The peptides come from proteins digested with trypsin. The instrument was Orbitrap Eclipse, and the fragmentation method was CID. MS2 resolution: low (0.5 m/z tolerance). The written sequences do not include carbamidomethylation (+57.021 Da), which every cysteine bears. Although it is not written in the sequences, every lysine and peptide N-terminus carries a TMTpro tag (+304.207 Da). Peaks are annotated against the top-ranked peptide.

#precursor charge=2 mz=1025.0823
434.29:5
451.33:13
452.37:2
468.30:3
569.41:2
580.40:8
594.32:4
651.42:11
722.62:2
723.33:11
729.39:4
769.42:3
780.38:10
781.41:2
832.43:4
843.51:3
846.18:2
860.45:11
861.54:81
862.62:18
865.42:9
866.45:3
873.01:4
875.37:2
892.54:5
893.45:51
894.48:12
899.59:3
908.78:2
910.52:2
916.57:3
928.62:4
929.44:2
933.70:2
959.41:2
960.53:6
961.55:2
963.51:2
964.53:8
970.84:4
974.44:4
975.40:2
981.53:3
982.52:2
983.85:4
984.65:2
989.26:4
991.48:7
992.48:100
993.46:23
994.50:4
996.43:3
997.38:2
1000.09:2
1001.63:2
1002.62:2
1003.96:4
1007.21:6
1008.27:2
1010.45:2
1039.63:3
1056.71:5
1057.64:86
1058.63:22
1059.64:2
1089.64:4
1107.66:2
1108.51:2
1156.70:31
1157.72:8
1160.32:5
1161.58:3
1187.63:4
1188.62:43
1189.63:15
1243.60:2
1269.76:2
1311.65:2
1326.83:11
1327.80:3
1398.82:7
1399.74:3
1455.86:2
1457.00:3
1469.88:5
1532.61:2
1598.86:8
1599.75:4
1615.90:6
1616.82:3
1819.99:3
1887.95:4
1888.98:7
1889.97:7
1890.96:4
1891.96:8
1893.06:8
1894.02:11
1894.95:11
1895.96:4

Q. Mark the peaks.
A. 451.33 y_1 +K; 580.40 y_2 +E; 651.42 y_3 +A; 861.54 y_5 +PL; 960.53 y_6 +V; 1057.64 y_7 +P; 1156.70 y_8 +V; 1269.76 y_9 +I; 1326.83 y_10 +G; 1455.86 y_11 +E; 1615.90 y_12 +C; 594.32 b_2 +EC; 723.33 b_3 +E; 780.38 b_4 +G; 893.45 b_5 +I; 992.48 b_6 +V; 1089.64 b_7 +P; 1188.62 b_8 +V; 1398.82 b_10 +PL; 1469.88 b_11 +A; 843.51 y_5-H2O; 1039.63 y_7-H2O; 875.37 b_5-H2O; 974.44 b_6-H2O; 865.42 a_5; 964.53 a_6; 452.37 y_1 M+1; 781.41 b_4 M+1; 862.62 y_5 M+1; 894.48 b_5 M+1; 961.55 y_6 M+1; 975.40 b_6-H2O M+1; 993.46 b_6 M+1; 1058.63 y_7 M+1; 1157.72 y_8 M+1; 1189.63 b_8 M+1; 1327.80 y_10 M+1; 1399.74 b_10 M+1; 1457.00 y_11 M+1; 1616.82 y_12 M+1

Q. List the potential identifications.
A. ECEGIVPVPLAEK, probability 0.99

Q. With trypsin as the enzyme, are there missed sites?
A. None present.

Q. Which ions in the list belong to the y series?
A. y1, y2, y3, y5, y6, y7, y8, y9, y10, y11 and y12.

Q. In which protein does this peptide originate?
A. Small ribosomal subunit protein bS6m (MRPS6, P82932), residues 104 to 116.

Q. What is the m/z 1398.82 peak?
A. That peak, m/z 1398.82, is b_10: the first 10 residues (ECEGIVPVPL), charge 1+.